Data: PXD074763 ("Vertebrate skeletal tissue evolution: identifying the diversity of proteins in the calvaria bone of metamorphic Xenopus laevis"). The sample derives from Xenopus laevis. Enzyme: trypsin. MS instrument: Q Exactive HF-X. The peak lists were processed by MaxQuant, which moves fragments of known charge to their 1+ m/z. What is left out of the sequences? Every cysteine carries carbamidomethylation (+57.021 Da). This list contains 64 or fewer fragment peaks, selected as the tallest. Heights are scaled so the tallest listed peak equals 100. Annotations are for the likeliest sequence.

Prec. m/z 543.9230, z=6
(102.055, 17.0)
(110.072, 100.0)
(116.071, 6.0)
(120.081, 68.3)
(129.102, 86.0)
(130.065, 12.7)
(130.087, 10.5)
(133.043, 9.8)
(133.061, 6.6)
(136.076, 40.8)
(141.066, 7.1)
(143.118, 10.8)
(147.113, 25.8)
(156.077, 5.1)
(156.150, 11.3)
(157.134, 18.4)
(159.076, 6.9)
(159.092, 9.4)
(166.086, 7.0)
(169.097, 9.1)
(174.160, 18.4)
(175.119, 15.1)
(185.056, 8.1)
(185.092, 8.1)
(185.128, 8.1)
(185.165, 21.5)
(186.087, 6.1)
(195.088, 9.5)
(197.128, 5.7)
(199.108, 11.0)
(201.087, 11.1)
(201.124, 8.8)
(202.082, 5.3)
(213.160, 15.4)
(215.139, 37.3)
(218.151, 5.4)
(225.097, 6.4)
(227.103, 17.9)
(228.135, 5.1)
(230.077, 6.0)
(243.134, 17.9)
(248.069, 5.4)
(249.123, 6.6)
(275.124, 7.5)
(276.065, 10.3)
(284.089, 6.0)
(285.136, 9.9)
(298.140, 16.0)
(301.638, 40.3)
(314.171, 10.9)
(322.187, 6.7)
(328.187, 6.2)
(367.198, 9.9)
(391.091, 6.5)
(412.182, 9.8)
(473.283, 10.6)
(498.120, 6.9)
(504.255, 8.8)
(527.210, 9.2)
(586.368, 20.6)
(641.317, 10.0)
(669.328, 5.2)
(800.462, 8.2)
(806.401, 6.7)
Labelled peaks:
mz,ion
102.055,imm E
110.072,imm H
120.081,imm F
129.102,y1-H2O+
130.087,y1-NH3+
133.043,imm C(cam)
136.076,imm Y
147.113,y1+
185.165,a2+
213.160,b2+
298.140,internal PEA
314.171,internal ALE
322.187,internal ALH
328.187,b3+
367.198,y3+
391.091,internal DCD
412.182,internal HHH
504.255,y4+
527.210,internal PEAND
641.317,y5+
669.328,y11++
Call: IVDCDSPEANDAALEALHFINANHHHGYK (good)
Molecular formula: C141H208N42O46S
Calculated mass: 3257.4949 Da
Error: -0.2 ppm
Share of listed intensity explained: 52%
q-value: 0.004
Observed mass: 3257.494 Da
Order not fixed by the main ion series: I1-V2, C4-H18, F19-H24, G27-Y28